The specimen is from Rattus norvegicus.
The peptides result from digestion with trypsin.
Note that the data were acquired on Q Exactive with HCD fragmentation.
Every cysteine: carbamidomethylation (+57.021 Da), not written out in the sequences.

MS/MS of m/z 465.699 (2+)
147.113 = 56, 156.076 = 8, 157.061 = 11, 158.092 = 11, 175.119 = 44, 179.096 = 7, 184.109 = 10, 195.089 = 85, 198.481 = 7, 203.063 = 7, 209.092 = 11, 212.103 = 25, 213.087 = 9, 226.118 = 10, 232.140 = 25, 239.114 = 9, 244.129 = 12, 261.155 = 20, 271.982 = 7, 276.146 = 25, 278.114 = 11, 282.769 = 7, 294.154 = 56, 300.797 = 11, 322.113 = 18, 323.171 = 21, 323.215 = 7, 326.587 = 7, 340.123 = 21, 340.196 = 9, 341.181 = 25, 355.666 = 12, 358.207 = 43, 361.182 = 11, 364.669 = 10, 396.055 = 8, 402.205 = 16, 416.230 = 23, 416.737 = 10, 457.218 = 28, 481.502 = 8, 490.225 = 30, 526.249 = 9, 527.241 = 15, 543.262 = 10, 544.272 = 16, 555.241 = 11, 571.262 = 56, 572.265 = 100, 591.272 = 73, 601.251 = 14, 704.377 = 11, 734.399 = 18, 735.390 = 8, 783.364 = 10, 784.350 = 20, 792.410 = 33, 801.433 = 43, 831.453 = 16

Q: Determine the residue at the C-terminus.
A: R = arginine.

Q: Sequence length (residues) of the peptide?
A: It contains 8 residues.

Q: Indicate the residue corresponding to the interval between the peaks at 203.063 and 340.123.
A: Subtraction gives 137.060, which matches the residue mass of histidine (H) (137.059).

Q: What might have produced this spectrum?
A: SDHTEEGR
Probability: 99%

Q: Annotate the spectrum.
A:
mz,ion
158.092,y1-17
175.119,y1
203.063,b2
232.140,y2
322.113,b3-18
340.123,b3
355.666,y6-18^2
361.182,y3
364.669,y6^2
490.225,y4
591.272,y5

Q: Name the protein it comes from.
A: Flavin-containing monooxygenase 3 (Fmo3, Q9EQ76), residues 44 to 51.

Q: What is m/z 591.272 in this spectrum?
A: m/z 591.272 corresponds to y5, i.e. the last 5 residues (TEEGR), charge 1+.

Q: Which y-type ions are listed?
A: y1, y2, y3, y4, y5 and y6.